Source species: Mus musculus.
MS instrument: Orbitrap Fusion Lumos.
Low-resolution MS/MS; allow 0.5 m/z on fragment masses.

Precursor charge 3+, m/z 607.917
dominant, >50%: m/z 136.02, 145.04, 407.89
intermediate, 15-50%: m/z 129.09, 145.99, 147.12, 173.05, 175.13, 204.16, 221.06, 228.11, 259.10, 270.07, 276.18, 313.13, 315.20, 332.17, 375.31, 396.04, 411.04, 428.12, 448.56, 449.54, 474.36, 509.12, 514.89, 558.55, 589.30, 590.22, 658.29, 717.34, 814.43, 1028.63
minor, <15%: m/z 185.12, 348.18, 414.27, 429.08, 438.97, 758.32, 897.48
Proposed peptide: TAGTSFMMT[Phospho]PY[Phospho]VVTR
Probability correct: 85%
Lower-ranked matches: TAGT[Phospho]SFMMTPY[Phospho]VVTR 5%; TAGTS[Phospho]FMMTPY[Phospho]VVTR 5%
The fragments leave the site open.
Modifications: phosphorylation on T9 and phosphorylation on Y11 | Chemical formula: C73H118N18O28P2S2 | Calculated monoisotopic mass: 1820.7280 Da | Share of listed intensity explained: 36% | Bonds covered: 8 of 14
What each peak is (first sequence): y1 at 175.13 | y2 at 276.18 | y3 at 375.31 | y4 at 474.36 | y5 at 717.34 | y6 at 814.43 | y6(2+) at 407.89 | b2 at 173.05 | b8(2+) at 414.27 | y7-H3PO4 at 897.48 | y8-H3PO4(2+) at 514.89 | b4-H2O at 313.13 | a2 at 145.04